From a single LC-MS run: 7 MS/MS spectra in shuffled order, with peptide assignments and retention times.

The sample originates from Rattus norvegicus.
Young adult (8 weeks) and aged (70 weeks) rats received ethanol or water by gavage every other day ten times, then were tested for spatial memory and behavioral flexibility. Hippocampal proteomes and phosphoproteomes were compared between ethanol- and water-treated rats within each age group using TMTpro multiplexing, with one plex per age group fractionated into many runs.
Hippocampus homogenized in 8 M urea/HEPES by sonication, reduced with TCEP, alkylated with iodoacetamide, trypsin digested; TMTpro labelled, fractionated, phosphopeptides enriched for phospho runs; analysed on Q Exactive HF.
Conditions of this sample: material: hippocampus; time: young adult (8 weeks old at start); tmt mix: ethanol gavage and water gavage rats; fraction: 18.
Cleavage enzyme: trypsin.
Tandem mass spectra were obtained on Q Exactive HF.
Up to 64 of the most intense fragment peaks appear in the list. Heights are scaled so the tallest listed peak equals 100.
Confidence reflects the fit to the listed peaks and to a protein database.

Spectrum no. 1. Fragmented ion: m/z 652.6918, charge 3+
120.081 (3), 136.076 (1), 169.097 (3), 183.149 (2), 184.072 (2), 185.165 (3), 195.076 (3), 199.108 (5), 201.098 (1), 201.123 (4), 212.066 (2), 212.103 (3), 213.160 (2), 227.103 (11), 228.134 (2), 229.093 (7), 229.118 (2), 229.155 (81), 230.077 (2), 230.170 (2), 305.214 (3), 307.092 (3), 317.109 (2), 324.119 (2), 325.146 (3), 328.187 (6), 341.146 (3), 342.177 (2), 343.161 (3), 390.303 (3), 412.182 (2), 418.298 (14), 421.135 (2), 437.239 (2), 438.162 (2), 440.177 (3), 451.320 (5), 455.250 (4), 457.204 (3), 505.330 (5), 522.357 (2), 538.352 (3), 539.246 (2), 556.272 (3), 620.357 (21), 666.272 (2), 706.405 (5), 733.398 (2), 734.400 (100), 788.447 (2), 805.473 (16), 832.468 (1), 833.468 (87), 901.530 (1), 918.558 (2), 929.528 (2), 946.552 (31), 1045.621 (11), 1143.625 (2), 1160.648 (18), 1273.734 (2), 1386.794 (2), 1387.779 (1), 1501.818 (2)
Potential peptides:
  (tmtpro)-ISDNVLVDINNPEPL: 0.99
Fragment ions: 185.165 internal-VL-CO; 199.108 internal-PE-CO; 201.098 internal-NN-CO; 201.123 internal-DI-CO; 212.103 internal-NP; 213.160 internal-VL; 227.103 internal-PE; 228.134 internal-IN; 229.093 internal-NN; 229.118 internal-DI; 229.155 y2; 230.077 internal-DN; 305.214 intact tag; 317.109 internal-SDN; 328.187 internal-LVD; 341.146 internal-NPE; 342.177 internal-INN; 343.161 internal-DIN; 390.303 a1; 418.298 b1; 437.239 y4-H2O; 455.250 y4; 457.204 internal-DINN; 505.330 b2; 620.357 b3; 706.405 a4; 734.400 b4; 805.473 a5; 833.468 b5; 918.558 a6; 929.528 b6-NH3; 946.552 b6; 1045.621 b7; 1143.625 b8-NH3; 1160.648 b8; 1273.734 b9; 1387.779 b10; 1501.818 b11
Retention time: 99.9 min

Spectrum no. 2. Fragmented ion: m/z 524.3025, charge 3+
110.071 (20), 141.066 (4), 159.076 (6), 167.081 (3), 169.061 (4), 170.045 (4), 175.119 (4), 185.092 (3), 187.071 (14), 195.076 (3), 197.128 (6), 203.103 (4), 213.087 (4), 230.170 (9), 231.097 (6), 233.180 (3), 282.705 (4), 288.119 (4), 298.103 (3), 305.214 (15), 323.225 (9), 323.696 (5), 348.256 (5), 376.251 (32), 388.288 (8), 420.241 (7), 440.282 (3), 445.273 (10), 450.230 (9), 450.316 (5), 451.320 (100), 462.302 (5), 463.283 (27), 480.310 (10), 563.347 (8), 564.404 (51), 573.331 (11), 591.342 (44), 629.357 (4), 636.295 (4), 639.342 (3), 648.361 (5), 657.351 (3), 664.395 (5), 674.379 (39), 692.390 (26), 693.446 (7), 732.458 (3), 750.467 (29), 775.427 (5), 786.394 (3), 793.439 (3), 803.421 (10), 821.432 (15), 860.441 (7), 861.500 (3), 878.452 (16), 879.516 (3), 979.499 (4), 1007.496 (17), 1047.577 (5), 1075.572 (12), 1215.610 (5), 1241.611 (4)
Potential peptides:
  (tmtpro)-ASQTEGELK(tmtpro): 0.99
Fragment ions: 159.076 internal-EG-CO; 169.061 internal-EG-H2O; 187.071 internal-EG; 203.103 internal-TE-CO; 213.087 internal-TE-H2O; 231.097 internal-TE; 282.705 y2(2+); 288.119 internal-TEG; 305.214 intact tag; 348.256 a1; 376.251 b1; 445.273 b2-H2O; 451.320 y1; 463.283 b2; 563.347 a3; 564.404 y2; 573.331 b3-H2O; 591.342 b3; 664.395 a4; 674.379 b4-H2O; 692.390 b4; 693.446 y3; 732.458 y4-H2O; 750.467 y4; 793.439 a5; 803.421 b5-H2O; 821.432 b5; 860.441 b6-H2O; 861.500 y5-H2O; 878.452 b6; 879.516 y5; 979.499 a7; 1007.496 b7
Retention time: 37.4 min

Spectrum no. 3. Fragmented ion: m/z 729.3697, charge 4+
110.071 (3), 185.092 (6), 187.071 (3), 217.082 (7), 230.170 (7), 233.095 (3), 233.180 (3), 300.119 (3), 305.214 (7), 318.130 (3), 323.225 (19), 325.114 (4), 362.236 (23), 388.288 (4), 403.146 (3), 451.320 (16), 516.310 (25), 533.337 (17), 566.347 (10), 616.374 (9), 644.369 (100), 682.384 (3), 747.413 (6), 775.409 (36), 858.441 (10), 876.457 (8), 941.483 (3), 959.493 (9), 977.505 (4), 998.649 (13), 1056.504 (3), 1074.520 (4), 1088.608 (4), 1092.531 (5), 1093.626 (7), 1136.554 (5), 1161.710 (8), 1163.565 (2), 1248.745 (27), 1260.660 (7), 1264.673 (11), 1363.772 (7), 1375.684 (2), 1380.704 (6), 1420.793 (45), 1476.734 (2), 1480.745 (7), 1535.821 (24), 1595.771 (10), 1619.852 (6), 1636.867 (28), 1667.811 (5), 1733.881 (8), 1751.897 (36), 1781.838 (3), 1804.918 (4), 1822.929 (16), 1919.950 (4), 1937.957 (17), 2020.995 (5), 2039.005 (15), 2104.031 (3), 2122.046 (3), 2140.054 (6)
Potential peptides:
  (tmtpro)-GPGQMTTN(deam)ADTDGDSYK(tmtpro)DK(tmtpro): 0.99
Fragment ions: 187.071 internal-N(deam)A; 217.082 internal-TN(deam); 233.095 internal-MT; 300.119 internal-TTN(deam)-H2O; 305.214 intact tag; 318.130 internal-TTN(deam); 362.236 b1; 403.146 internal-TN(deam)AD; 451.320 y1; 516.310 b3; 566.347 y2; 616.374 a4; 644.369 b4; 682.384 y6(2+); 747.413 a5; 775.409 b5; 858.441 b6-H2O; 876.457 b6; 959.493 b7-H2O; 977.505 b7; 998.649 y3; 1074.520 b8-H2O; 1092.531 b8; 1161.710 y4; 1163.565 b9; 1248.745 y5; 1363.772 y6; 1420.793 y7; 1535.821 y8; 1619.852 y9-NH3; 1636.867 y9; 1733.881 y10-H2O; 1751.897 y10; 1804.918 y11-H2O; 1822.929 y11; 1919.950 y12-H2O; 1937.957 y12; 2020.995 y13-H2O; 2039.005 y13; 2122.046 y14-H2O; 2140.054 y14
Retention time: 45.2 min

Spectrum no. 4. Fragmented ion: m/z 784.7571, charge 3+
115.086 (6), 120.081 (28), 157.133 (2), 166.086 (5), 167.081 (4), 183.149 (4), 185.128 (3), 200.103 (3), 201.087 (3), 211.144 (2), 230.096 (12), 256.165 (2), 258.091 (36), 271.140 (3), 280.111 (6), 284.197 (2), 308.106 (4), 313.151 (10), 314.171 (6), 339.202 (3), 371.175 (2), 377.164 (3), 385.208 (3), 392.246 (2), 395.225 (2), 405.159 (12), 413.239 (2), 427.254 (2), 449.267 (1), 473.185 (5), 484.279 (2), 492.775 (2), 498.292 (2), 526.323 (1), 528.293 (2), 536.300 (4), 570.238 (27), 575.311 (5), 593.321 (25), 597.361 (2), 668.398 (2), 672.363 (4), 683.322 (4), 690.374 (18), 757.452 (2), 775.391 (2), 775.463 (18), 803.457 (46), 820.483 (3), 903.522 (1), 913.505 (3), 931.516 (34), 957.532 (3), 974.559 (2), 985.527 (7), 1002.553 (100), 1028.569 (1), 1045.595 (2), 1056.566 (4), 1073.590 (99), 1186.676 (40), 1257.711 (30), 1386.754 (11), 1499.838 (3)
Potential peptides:
  (tmtpro)-SGSGPIQAALAELVALPC(cam)FF: 0.99
Fragment ions: 120.081 imm F; 157.133 internal-AL-CO; 166.086 y1; 183.149 internal-PI-CO; 185.128 internal-AL; 200.103 internal-QA; 201.087 internal-AE; 211.144 internal-PI; 230.096 internal-PC(cam)-CO; 256.165 internal-AAL; 258.091 internal-PC(cam); 271.140 internal-QAA; 280.111 internal-C(cam)F-CO; 284.197 internal-LVA; 308.106 internal-C(cam)F; 313.151 y2; 314.171 internal-LAE; 339.202 internal-PIQ; 371.175 internal-LPC(cam); 385.208 internal-ALAE; 392.246 b1; 405.159 internal-PC(cam)F; 413.239 internal-AELV; 427.254 internal-LAEL; 449.267 b2; 473.185 y3; 536.300 b3; 570.238 y4; 575.311 b4-H2O; 593.321 b4; 672.363 b5-H2O; 683.322 y5; 690.374 b5; 775.463 a6; 803.457 b6; 903.522 a7; 913.505 b7-H2O; 931.516 b7; 974.559 a8; 985.527 b8-NH3; 1002.553 b8; 1045.595 a9; 1056.566 b9-NH3; 1073.590 b9; 1186.676 b10; 1257.711 b11; 1386.754 b12; 1499.838 b13
Retention time: 109.5 min

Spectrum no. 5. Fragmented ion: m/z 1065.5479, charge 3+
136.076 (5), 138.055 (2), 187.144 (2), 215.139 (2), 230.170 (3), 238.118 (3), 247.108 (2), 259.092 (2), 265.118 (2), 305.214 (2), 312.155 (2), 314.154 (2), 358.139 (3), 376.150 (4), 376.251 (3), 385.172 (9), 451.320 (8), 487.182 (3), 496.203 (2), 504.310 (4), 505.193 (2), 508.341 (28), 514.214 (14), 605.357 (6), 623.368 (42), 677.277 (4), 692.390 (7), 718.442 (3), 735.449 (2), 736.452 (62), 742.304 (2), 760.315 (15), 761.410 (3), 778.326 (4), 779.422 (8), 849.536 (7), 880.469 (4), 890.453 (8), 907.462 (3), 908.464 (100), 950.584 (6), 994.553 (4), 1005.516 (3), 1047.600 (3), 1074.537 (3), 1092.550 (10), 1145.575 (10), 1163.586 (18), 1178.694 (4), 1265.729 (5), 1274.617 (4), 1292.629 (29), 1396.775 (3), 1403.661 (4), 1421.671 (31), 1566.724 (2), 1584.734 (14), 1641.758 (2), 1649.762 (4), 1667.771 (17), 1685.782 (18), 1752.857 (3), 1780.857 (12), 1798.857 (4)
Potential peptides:
  (tmtpro)-AQTSSEPSAEEYTLMSIDTIIN(deam)GK(tmtpro): 0.99
Fragment ions: 136.076 imm Y; 187.144 internal-TL-CO; 215.139 internal-TL; 247.108 internal-YT-H2O; 259.092 internal-EE; 265.118 internal-YT; 305.214 intact tag; 376.251 b1; 385.172 internal-EPSA; 451.320 y1; 504.310 b2; 508.341 y2; 514.214 internal-PSAEE; 605.357 b3; 623.368 y3; 677.277 internal-PSAEEY; 692.390 b4; 718.442 y4-H2O; 736.452 y4; 761.410 b5-H2O; 779.422 b5; 849.536 y5; 880.469 a6; 890.453 b6-H2O; 908.464 b6; 950.584 y6; 1005.516 b7; 1047.600 y7-H2O; 1074.537 b8-H2O; 1092.550 b8; 1145.575 b9-H2O; 1163.586 b9; 1178.694 y8; 1265.729 y9; 1274.617 b10-H2O; 1292.629 b10; 1396.775 y10; 1403.661 b11-H2O; 1421.671 b11; 1566.724 b12-H2O; 1584.734 b12; 1667.771 b13-H2O; 1685.782 b13; 1780.857 b14-H2O; 1798.857 b14
Retention time: 96.0 min

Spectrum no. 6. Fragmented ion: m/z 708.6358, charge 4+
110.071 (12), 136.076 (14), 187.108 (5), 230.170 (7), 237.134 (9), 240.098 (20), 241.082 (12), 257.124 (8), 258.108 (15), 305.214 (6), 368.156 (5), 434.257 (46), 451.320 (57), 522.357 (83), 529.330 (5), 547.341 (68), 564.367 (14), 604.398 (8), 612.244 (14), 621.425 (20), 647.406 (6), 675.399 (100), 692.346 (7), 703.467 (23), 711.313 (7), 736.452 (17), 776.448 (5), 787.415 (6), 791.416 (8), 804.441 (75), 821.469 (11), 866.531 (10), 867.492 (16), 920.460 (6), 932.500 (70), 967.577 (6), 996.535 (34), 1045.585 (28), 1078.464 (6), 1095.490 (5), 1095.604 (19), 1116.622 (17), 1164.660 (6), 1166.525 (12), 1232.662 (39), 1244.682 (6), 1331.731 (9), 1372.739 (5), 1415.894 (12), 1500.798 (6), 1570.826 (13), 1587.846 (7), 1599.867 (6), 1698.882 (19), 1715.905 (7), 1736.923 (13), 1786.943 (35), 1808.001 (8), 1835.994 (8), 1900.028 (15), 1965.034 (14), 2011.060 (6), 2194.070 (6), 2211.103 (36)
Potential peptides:
  (tmtpro)-ELQEQLAQQQVHVEMDVAK(tmtpro): 0.99
Fragment ions: 110.071 imm H; 237.134 internal-VH; 240.098 internal-QE-H2O; 257.124 internal-QQ; 258.108 internal-QE; 305.214 intact tag; 434.257 b1; 451.320 y1; 522.357 y2; 529.330 b2-H2O; 547.341 b2; 604.398 y3-NH3; 621.425 y3; 647.406 a3; 675.399 b3; 736.452 y4; 776.448 a4; 787.415 b4-NH3; 804.441 b4; 867.492 y5; 932.500 b5; 996.535 y6; 1045.585 b6; 1095.604 y7; 1116.622 b7; 1232.662 y8; 1244.682 b8; 1331.731 y9; 1372.739 b9; 1500.798 b10; 1570.826 y11-NH3; 1587.846 y11; 1599.867 b11; 1698.882 y12-NH3; 1715.905 y12; 1736.923 b12; 1786.943 y13; 1808.001 a13; 1835.994 b13; 1900.028 y14; 1965.034 b14; 2011.060 y15-NH3; 2194.070 b16-NH3; 2211.103 b16
Retention time: 68.4 min

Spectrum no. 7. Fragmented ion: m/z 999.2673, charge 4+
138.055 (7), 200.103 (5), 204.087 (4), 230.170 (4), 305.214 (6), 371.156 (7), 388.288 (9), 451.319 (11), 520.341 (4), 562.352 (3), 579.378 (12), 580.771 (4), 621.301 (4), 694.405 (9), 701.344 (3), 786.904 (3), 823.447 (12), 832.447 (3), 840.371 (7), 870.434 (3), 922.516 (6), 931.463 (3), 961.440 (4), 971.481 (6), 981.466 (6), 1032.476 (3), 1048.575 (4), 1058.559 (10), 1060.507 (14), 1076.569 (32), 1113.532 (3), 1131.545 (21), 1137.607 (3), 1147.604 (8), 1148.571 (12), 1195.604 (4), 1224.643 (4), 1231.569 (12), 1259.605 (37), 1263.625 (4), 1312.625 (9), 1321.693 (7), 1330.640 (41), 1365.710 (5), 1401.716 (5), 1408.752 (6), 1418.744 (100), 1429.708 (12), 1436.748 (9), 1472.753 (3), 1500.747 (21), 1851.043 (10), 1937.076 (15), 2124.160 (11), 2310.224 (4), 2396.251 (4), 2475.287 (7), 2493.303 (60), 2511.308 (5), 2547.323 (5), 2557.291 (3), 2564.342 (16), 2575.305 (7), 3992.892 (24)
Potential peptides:
  VGSSM(ox)RPSLEAQAVAPSGEWSK(tmtpro)PPSGSAVEDQK(tmtpro): 0.85
  VGSSMRP(ox)SLEAQAVAPSGEWSK(tmtpro)PPSGSAVEDQK(tmtpro): 0.10
Fragment ions, taking the likeliest candidate: 200.103 internal-AQ; 305.214 intact tag; 371.156 internal-PSGE; 451.319 y1; 520.341 internal-SK(tmtpro); 562.352 y2-NH3; 579.378 y2; 621.301 b12-H2O(2+); 694.405 y3; 823.447 y4; 922.516 y5; 931.463 b9; 1060.507 b10; 1113.532 b11-H2O; 1131.545 b11; 1137.607 y8; 1195.604 b12-CH4SO; 1224.643 y9; 1259.605 b12; 1312.625 b13-H2O; 1321.693 y10; 1330.640 b13; 1365.710 b14-CH4SO; 1401.716 y11-NH3; 1418.744 y11; 1429.708 b14; 1436.748 b15-CH4SO; 1472.753 a15; 1500.747 b15; 1851.043 y12; 2124.160 y14; 2310.224 y16; 2547.323 y19-H2O
Retention time: 52.7 min